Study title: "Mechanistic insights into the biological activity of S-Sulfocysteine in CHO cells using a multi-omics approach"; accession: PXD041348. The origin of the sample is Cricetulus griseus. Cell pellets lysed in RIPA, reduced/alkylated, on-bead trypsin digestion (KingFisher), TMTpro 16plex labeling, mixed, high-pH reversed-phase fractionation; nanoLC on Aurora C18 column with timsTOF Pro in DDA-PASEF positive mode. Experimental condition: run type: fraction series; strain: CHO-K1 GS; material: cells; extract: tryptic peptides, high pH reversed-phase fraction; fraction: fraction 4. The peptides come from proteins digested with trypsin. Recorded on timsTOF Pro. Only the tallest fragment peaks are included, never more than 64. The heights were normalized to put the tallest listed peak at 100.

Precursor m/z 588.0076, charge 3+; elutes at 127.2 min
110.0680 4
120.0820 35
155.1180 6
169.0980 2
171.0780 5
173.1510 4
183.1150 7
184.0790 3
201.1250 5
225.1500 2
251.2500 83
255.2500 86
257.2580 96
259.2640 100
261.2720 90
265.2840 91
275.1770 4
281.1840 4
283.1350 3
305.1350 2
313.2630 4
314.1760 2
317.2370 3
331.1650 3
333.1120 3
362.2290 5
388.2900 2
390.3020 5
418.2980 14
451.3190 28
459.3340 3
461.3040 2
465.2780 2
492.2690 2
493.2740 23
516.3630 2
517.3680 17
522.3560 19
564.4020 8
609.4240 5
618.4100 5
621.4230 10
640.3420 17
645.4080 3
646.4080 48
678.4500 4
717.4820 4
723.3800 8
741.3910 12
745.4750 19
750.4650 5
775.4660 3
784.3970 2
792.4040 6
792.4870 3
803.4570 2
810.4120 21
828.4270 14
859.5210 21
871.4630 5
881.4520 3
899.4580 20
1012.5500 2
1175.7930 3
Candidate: (+304.21)-GMFTSALEVAK(+304.21) [0.99]
PTMs: a TMTpro tag on the N-terminus and a TMTpro tag on K11; Molecular formula: C67[13C]14H134N14[15N]4O22S; Monoisotopic mass: 1760.9992 Da; Error: +1.0 ppm; Share of listed intensity explained: 22%; Cleavages seen: 10 of 10; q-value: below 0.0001; Source protein: BMS1, ribosome biogenesis factor (Bms1, G3HKS8); Protein's organism: Cricetulus griseus; Observed mass: 1761.001 Da
Fragment ions:
110.0680 4 unknown
120.0820 35 Imm-F
155.1180 6 unknown
169.0980 2 unknown
171.0780 5 unknown
173.1510 4 unknown
183.1150 7 unknown
184.0790 3 unknown
201.1250 5 unknown
225.1500 2 unknown
251.2500 83 unknown
255.2500 86 unknown
257.2580 96 unknown
259.2640 100 unknown
261.2720 90 unknown
265.2840 91 unknown
275.1770 4 unknown
281.1840 4 unknown
283.1350 3 unknown
305.1350 2 unknown
313.2630 4 unknown
314.1760 2 unknown
317.2370 3 unknown
331.1650 3 unknown
333.1120 3 unknown
362.2290 5 b(1)+
388.2900 2 unknown
390.3020 5 unknown
418.2980 14 unknown
451.3190 28 y(1)+
459.3340 3 unknown
461.3040 2 unknown
465.2780 2 a(2)+
492.2690 2 unknown
493.2740 23 b(2)+
516.3630 2 unknown
517.3680 17 unknown
522.3560 19 y(2)+
564.4020 8 unknown
609.4240 5 unknown
618.4100 5 unknown
621.4230 10 y(3)+
640.3420 17 b(3)+
645.4080 3 unknown
646.4080 48 unknown
678.4500 4 unknown
717.4820 4 unknown
723.3800 8 b(4)-H2O+
741.3910 12 b(4)+
745.4750 19 unknown
750.4650 5 y(4)+
775.4660 3 unknown
784.3970 2 unknown
792.4040 6 unknown
792.4870 3 unknown
803.4570 2 unknown
810.4120 21 b(5)-H2O+
828.4270 14 b(5)+
859.5210 21 unknown
871.4630 5 a(6)+
881.4520 3 b(6)-H2O+
899.4580 20 b(6)+
1012.5500 2 b(7)+
1175.7930 3 unknown
Another precursor seems to contribute: (+304.21)-LVEVNLNNIK(+304.21) (3+), giving 517.3680 b(2)+ | 564.4020 y(2)+ | 646.4080 b(3)+ | 745.4750 b(4)+ | 792.4870 y(4)+ | 859.5210 b(5)+